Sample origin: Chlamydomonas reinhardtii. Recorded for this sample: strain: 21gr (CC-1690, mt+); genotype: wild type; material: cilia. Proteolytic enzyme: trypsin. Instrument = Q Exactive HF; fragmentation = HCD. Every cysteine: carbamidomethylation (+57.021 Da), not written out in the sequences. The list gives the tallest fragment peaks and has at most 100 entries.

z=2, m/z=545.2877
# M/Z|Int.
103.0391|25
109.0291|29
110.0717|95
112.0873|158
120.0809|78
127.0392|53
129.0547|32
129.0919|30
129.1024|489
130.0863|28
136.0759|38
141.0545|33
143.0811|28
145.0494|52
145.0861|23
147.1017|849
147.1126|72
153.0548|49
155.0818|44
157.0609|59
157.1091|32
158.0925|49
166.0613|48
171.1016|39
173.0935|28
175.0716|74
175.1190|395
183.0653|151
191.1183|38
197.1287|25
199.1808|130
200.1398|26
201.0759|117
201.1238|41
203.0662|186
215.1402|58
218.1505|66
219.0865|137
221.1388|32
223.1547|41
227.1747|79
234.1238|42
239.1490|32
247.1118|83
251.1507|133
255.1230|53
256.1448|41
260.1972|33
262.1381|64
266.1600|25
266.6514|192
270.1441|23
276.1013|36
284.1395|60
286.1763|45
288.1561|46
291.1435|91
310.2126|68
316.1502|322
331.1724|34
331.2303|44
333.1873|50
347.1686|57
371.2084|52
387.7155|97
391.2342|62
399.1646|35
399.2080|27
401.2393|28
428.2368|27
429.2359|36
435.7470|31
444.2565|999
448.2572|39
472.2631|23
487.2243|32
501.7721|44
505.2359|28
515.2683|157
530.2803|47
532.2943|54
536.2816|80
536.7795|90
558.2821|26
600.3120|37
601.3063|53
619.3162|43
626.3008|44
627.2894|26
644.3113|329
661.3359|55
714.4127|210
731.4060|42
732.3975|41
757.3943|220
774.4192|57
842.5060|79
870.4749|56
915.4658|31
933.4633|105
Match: SDLLESNRR - 0.99
Chemical formula: C43H76N16O17 | Calculated mass: 1088.5574 Da | Precursor error: +3.1 ppm | Explained intensity: 46% | Bonds covered: 6 of 8 | Source protein: Dynein regulatory complex protein 1 (DRC1, P0DL09) | Position in protein: 210-218
Labelled peaks:
- 444.2565: y7 2+
- 175.1190: y1
- 644.3113: y5-NH3
- 316.1502: b3
- 757.3943: y6-NH3
- 266.6514: y4 2+
- 203.0662: b2
- 112.0873: Imm-R-NH3
- 515.2683: y4-NH3
- 199.1808: int. LL-CO
- 387.7155: y6 2+
- 536.7795: p-NH3 2+
- 536.2816: p-H2O 2+
- 227.1747: int. LL
- 175.0716: a2
- 774.4192: y6
- 870.4749: y7-NH3
- 661.3359: y5
- 532.2943: y4
- 158.0925: y1-NH3
- 530.2803: a5
- 288.1561: a3
- 501.7721: y8 2+
- 429.2359: b4
- 331.1724: y5 2+
- 157.1091: y1-H2O
- 487.2243: int. ESNR
- 435.7470: y7-NH3 2+
- 401.2393: a4
- 428.2368: y3-NH3
- 558.2821: b5